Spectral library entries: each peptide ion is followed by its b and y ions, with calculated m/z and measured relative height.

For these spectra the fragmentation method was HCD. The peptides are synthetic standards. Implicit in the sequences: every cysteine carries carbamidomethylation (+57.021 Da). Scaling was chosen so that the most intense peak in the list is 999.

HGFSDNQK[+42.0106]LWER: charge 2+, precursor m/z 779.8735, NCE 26
175.119 290 y1
195.088 979 b2
304.162 90 y2
342.156 320 b3
429.188 170 b4
490.241 330 y3
544.215 320 b5
603.325 220 y4
711.344 210 y11++
773.430 240 y5
786.317 150 b7
956.422 190 b8
1015.532 629 y7
1069.506 330 b9
1130.559 270 y8
1217.591 729 y9
1255.585 60 b10
1364.659 999 y10
1384.628 160 b11
1421.681 959 y11

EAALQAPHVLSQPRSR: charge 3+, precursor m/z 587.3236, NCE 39
175.119 130 y1
201.087 330 b2
262.151 50 y2
272.124 270 b3
322.185 10 y5++
365.701 30 y6++
385.208 30 b4
422.243 100 y7++
471.778 140 y8++
515.305 80 y4
540.307 290 y9++
588.833 999 y10++
624.352 470 y11++
643.363 20 y5
671.859 20 b13++
688.381 280 y12++
730.395 110 y6
744.923 150 y13++
780.442 140 y14++
815.960 30 y15++
843.480 160 y7
942.548 100 y8
1079.607 30 y9
1176.660 40 y10

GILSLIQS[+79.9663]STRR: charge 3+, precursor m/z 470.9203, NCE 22
171.113 210 b2
175.119 10 y1
284.197 80 b3
371.229 30 b4
407.682 20 y6++
432.268 50 y3
464.224 180 y7++
520.766 150 y8++
564.282 619 y9++
620.824 999 y10++
686.298 20 y5
814.357 10 y6